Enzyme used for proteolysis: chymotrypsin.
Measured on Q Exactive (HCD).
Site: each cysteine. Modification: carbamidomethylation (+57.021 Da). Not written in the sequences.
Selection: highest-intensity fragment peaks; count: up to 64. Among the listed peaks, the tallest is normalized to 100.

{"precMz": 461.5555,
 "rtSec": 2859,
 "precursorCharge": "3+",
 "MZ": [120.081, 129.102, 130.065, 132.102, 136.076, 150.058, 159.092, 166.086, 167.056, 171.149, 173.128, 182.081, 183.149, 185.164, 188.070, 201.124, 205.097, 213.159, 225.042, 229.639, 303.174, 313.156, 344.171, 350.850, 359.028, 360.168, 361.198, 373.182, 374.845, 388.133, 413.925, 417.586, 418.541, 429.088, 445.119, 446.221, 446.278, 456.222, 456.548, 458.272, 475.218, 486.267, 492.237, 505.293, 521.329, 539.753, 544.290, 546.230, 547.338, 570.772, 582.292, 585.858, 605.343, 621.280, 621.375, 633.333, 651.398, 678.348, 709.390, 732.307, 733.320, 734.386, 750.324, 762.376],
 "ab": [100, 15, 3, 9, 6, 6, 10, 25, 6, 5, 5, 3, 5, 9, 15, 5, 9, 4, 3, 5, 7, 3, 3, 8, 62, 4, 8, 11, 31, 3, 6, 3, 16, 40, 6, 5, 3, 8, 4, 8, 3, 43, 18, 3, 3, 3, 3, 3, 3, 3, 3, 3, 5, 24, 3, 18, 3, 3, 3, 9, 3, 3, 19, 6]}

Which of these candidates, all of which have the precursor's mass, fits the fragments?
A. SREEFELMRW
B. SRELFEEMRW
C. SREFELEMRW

SRELFEEMRW, candidate B.

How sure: almost certain
Assigned peaks: 120.08 is Imm-F, 159.09 is Imm-W, 205.10 is y(1), 344.17 is y(2)-NH3, 361.20 is y(2), 373.18 is b(3), 458.27 is a(4), 486.27 is b(4), 492.24 is y(3), 546.23 is int EEMR, 605.34 is a(5), 621.28 is y(4), 633.33 is b(5), 732.31 is y(5)-H2O, 734.39 is a(6), 750.32 is y(5), 762.38 is b(6)